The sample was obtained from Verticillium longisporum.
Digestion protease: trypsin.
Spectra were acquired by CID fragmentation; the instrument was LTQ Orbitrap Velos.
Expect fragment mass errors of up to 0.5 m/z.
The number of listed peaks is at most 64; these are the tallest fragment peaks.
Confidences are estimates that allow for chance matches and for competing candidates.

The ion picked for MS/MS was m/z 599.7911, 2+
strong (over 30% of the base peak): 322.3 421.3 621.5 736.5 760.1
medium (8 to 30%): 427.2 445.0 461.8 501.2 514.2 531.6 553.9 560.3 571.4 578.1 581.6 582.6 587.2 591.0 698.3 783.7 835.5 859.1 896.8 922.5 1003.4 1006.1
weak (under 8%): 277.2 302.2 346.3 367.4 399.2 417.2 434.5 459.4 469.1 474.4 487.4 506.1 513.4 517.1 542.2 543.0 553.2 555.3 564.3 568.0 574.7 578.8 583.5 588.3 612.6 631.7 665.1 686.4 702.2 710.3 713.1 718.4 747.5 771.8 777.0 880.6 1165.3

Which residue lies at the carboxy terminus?
Arginine, i.e. R.

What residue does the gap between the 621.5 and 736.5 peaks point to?
Subtraction gives 115.0, which matches the residue mass of aspartate (D) (115.0).

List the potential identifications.
EFSVDGE(me)VFR
How sure: fairly high

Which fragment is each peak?
736.5 y6, 621.5 y5, 322.3 y2, 421.3 y3, 591.0 precursor-H2O^2, 560.3 b5-H2O, 461.8 y8^2, 922.5 y8, 835.5 y7, 346.3 b3-H2O, 277.2 b2, 564.3 y4, 718.4 y6-H2O

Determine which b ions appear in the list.
b2.